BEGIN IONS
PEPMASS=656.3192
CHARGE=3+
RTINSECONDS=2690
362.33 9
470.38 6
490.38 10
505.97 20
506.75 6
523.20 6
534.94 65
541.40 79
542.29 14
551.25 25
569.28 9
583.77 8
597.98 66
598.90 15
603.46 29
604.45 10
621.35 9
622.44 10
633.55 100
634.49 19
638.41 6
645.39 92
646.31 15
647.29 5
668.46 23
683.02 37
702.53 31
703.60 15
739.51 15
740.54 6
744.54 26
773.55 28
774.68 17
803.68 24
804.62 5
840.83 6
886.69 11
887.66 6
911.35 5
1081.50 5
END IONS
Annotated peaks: 362.33 = y_3 +SQK, 490.38 = y_4 +Q, 603.46 = y_5 +I, 702.53 = y_6 +V, 773.55 = y_7 +A, 886.69 = y_8 +L, 1081.50 = b_9, 541.40 = b_9++, 597.98 = b_10++ +L, 633.55 = b_11++ +A, 683.02 = b_12++ +V, 739.51 = b_13++ +I, 803.68 = b_14++ +Q, 645.39 = a_5, 505.97 = b_8++ or y_10-H2O++, 604.45 = y_5 13C, 703.60 = y_6 13C, 774.68 = y_7 13C, 887.66 = y_8 13C
Match: (-17.03)-QYC(+57.02)HTHEAALAVIQSQK
P(correct): 0.99
PTMs: cyclisation to pyroglutamate on the N-terminus and carbamidomethylation on C3; Chemical formula: C85H131N25O27S; Share of listed intensity explained: 68%; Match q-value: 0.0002; Protein: C-type lectin domain family 2 member L (Clec2l, P0C7M9); Location: 123-139; Organism: Mus musculus

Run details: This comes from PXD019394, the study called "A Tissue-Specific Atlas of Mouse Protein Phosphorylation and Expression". Organism: Mus musculus. Recorded for this sample: run type: fraction series; material: brain; extract: whole proteome, in-gel tryptic digest; fraction: 11. The protease here was trypsin. The instrument in this experiment was LTQ Orbitrap; ions were fragmented by CID. MS2 resolution: low (0.5 m/z tolerance).